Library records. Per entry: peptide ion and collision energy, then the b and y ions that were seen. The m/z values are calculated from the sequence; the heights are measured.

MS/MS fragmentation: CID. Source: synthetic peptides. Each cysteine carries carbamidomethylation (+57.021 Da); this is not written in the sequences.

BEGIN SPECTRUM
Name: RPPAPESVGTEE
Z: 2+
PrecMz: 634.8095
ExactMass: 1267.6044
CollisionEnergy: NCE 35
# mass/charge	Abundance	annotation
254.16	0.070	b2
277.10	0.120	y2
351.21	0.020	b3
368.19	0.020	b7(2+)
378.15	0.060	y3
417.73	0.030	b8(2+)
422.25	0.460	b4
435.17	0.220	y4
446.24	0.030	b9(2+)
496.76	0.380	b10(2+)
519.30	0.040	b5
534.24	0.180	y5
561.28	1.000	b11(2+)
621.27	0.200	y6
648.35	0.180	b6
735.38	0.230	b7
750.32	0.020	y7
834.45	0.790	b8
847.37	0.420	y8
891.47	0.180	b9
918.41	0.030	y9
992.52	0.440	b10
1015.46	0.070	y10
1121.56	0.200	b11
END SPECTRUM

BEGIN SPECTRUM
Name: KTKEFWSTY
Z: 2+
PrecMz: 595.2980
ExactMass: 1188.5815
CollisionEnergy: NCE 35
# mass/charge	Abundance	annotation
182.08	0.180	y1
230.15	0.090	b2
283.13	0.600	y2
317.68	0.010	b5(2+)
358.24	0.150	b3
370.16	0.180	y3
410.72	0.110	b6(2+)
454.24	0.050	b7(2+)
480.73	0.020	y7(2+)
487.29	0.610	b4
504.76	0.620	b8(2+)
556.24	0.220	y4
634.36	0.410	b5
703.31	0.130	y5
820.44	1.000	b6
832.35	0.050	y6
907.47	0.800	b7
960.45	0.240	y7
1008.51	0.280	b8
1061.49	0.830	y8
END SPECTRUM

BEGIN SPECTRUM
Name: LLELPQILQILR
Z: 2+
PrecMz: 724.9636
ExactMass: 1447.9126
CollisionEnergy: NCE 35
# mass/charge	Abundance	annotation
227.18	0.110	b2
288.20	0.040	y2
356.22	0.300	b3
401.29	0.070	y3
442.29	0.020	y7(2+)
469.30	0.260	b4
490.82	0.300	y8(2+)
529.35	0.210	y4
547.36	0.150	y9(2+)
566.35	0.010	b5
611.88	0.080	y10(2+)
642.43	0.190	y5
668.42	0.020	y11(2+)
694.41	0.040	b6
755.51	0.070	y6
807.50	0.110	b7
883.57	0.050	y7
920.58	0.130	b8
980.63	1.000	y8
1048.64	0.070	b9
1093.71	0.180	y9
1161.72	0.070	b10
1222.75	0.160	y10
1274.81	0.070	b11
END SPECTRUM

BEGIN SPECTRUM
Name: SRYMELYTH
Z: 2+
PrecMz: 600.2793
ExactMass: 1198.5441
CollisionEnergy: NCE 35
# mass/charge	Abundance	annotation
244.14	0.030	b2
257.12	0.270	y2
390.69	0.020	b6(2+)
397.18	0.020	y6(2+)
407.20	0.020	b3
420.19	0.190	y3
472.22	0.020	b7(2+)
522.74	0.110	b8(2+)
533.27	0.210	y4
538.24	0.070	b4
556.76	0.020	y8(2+)
662.31	0.050	y5
667.29	0.340	b5
780.37	0.370	b6
793.35	0.030	y6
943.43	0.720	b7
956.42	0.110	y7
1044.48	1.000	b8
END SPECTRUM

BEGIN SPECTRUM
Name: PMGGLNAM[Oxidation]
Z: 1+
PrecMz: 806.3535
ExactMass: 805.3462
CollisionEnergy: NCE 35
# mass/charge	Abundance	annotation
237.09	0.020	y2
286.12	0.020	b3
343.14	0.070	b4
351.13	0.080	y3
456.23	0.290	b5
464.22	0.050	y4
521.24	0.060	y5
570.27	0.390	b6
578.26	0.310	y6
641.31	1.000	b7
709.30	0.070	y7
END SPECTRUM

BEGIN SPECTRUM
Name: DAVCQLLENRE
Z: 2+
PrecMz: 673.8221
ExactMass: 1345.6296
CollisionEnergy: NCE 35
# mass/charge	Abundance	annotation
286.14	0.110	b3
304.16	0.140	y2
418.20	0.570	y3
446.17	0.090	b4
531.26	0.340	y8(2+)
547.25	0.970	y4
574.23	0.130	b5
580.79	0.310	y9(2+)
600.30	1.000	b10(2+)
616.31	0.030	y10(2+)
660.33	0.540	y5
687.31	0.390	b6
773.42	0.350	y6
800.40	0.700	b7
901.47	0.280	y7
929.44	0.400	b8
1043.48	0.140	b9
1061.50	0.430	y8
1160.57	0.020	y9
1199.58	0.040	b10
END SPECTRUM

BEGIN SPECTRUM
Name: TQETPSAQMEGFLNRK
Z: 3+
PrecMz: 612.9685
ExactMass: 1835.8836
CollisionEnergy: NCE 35
# mass/charge	Abundance	annotation
230.11	0.080	b2
359.16	0.030	b3
460.20	0.030	b4
689.35	0.270	y12(2+)
739.87	0.240	y13(2+)
804.40	1.000	y14(2+)
END SPECTRUM

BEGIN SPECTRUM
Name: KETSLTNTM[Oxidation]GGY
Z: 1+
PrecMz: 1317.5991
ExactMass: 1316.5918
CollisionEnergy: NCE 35
# mass/charge	Abundance	annotation
443.16	0.051	y4
446.22	0.051	b4
544.21	0.167	y5
559.31	0.359	b5
658.25	0.167	y6
660.36	0.628	b6
759.30	0.449	y7
774.40	0.782	b7
872.38	0.269	y8
875.45	1.000	b8
959.41	0.333	y9
1022.48	0.654	b9
1060.46	0.385	y10
1079.50	0.397	b10
1136.53	0.910	b11
1189.50	0.282	y11
END SPECTRUM

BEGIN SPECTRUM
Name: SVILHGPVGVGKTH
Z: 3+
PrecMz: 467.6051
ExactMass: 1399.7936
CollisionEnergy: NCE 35
# mass/charge	Abundance	annotation
187.11	0.060	b2
271.16	0.020	y5(2+)
300.19	0.090	b3
402.24	0.010	b8(2+)
413.28	0.010	b4
426.24	0.100	y9(2+)
430.75	0.010	b9(2+)
442.24	0.120	y4
494.77	0.220	y10(2+)
541.31	0.020	y5
550.33	0.030	b5
551.31	0.150	y11(2+)
598.33	0.100	y6
607.85	1.000	y12(2+)
623.37	0.020	b13(2+)
803.48	0.030	b8
851.47	0.020	y9
860.50	0.030	b9
END SPECTRUM

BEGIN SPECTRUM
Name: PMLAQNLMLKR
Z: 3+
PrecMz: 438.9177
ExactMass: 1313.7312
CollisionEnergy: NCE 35
# mass/charge	Abundance	annotation
175.12	0.020	y1
229.10	0.090	b2
274.17	0.020	y4(2+)
303.21	0.010	y2
330.71	0.020	y5(2+)
342.18	0.040	b3
387.74	0.010	y6(2+)
413.22	0.030	b4
416.30	0.070	y3
451.77	0.020	y7(2+)
487.28	0.180	y8(2+)
541.28	0.020	b5
543.83	1.000	y9(2+)
547.34	0.130	y4
609.35	0.380	y10(2+)
655.32	0.070	b6
660.42	0.020	y5
768.41	0.020	b7
774.47	0.010	y6
END SPECTRUM

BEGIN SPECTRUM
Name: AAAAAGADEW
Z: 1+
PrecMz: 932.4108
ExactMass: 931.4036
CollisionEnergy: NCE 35
# mass/charge	Abundance	annotation
285.16	0.010	b4
356.19	0.030	b5
413.21	0.090	b6
449.17	0.010	y3
484.25	0.180	b7
520.20	0.020	y4
577.23	0.160	y5
599.28	0.270	b8
648.26	0.380	y6
719.30	0.240	y7
728.32	1.000	b9
790.34	0.200	y8
END SPECTRUM

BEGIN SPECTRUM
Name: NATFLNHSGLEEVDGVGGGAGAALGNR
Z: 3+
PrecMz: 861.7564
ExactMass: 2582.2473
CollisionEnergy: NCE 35
# mass/charge	Abundance	annotation
289.16	0.040	y2
301.17	0.030	y6(2+)
346.18	0.050	y3
365.20	0.010	y8(2+)
393.71	0.050	y9(2+)
399.70	0.020	b7(2+)
434.20	0.010	b4
443.21	0.030	b8(2+)
450.74	0.020	y11(2+)
459.27	0.080	y4
471.73	0.030	b9(2+)
500.27	0.030	y12(2+)
528.27	0.040	b10(2+)
528.78	0.030	y13(2+)
530.30	0.060	y5
547.29	0.050	b5
586.29	0.040	y14(2+)
592.79	0.030	b11(2+)
601.34	0.080	y6
657.31	0.030	b12(2+)
658.36	0.140	y7
661.33	0.090	b6
700.35	0.040	y16(2+)
706.84	0.060	b13(2+)
729.40	0.090	y8
764.36	0.110	b14(2+)
786.42	0.200	y9
792.87	0.070	b15(2+)
798.39	0.190	b7
821.41	0.060	y18(2+)
842.40	0.400	b16(2+)
843.44	1.000	y10
849.92	0.450	y19(2+)
870.91	0.020	b17(2+)
885.42	0.050	b8
893.44	0.040	y20(2+)
899.42	0.060	b18(2+)
900.46	0.200	y11
927.93	0.130	b19(2+)
942.44	0.050	b9
961.97	0.060	y21(2+)
963.45	0.190	b20(2+)
991.96	0.150	b21(2+)
999.53	0.050	y12
1018.99	0.140	y22(2+)
1027.48	0.190	b22(2+)
1055.53	0.090	b10
1056.55	0.140	y13
1063.00	0.230	b23(2+)
1075.53	0.060	y23(2+)
1119.54	0.140	b24(2+)
1148.05	0.250	b25(2+)
1149.07	0.140	y24(2+)
1171.58	0.060	y14
1184.57	0.090	b11
1199.59	0.130	y25(2+)
1205.08	0.060	b26(2+)
1235.11	0.050	y26(2+)
1270.65	0.030	y15
1313.61	0.020	b12
1399.69	0.020	y16
1412.68	0.010	b13
1528.73	0.010	y17
END SPECTRUM

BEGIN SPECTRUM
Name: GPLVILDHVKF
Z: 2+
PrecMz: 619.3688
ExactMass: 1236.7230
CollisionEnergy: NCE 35
# mass/charge	Abundance	annotation
268.17	0.240	b3
294.18	0.220	y2
323.17	0.020	y5(2+)
367.23	0.300	b4
393.25	0.120	y3
423.25	0.020	b8(2+)
436.26	0.030	y7(2+)
472.78	0.030	b9(2+)
480.32	0.430	b5
485.79	0.050	y8(2+)
530.31	0.220	y4
536.83	0.640	b10(2+)
542.33	0.050	y9(2+)
590.86	0.240	y10(2+)
593.40	0.460	b6
645.34	0.350	y5
708.43	0.110	b7
758.42	0.570	y6
845.49	0.220	b8
871.50	1.000	y7
944.56	0.960	b9
970.57	0.360	y8
1072.65	0.050	b10
1083.66	0.080	y9
END SPECTRUM

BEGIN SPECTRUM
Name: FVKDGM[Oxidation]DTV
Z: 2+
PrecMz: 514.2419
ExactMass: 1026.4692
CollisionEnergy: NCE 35
# mass/charge	Abundance	annotation
219.13	0.470	y2
247.14	0.330	b2
334.16	0.020	y3
375.24	0.080	b3
405.18	0.140	b7(2+)
455.70	0.810	b8(2+)
481.20	0.020	y4
490.27	0.030	b4
538.22	0.020	y5
547.29	0.020	b5
653.24	0.200	y6
694.32	0.100	b6
781.34	1.000	y7
809.35	0.120	b7
880.41	0.030	y8
910.40	0.120	b8
END SPECTRUM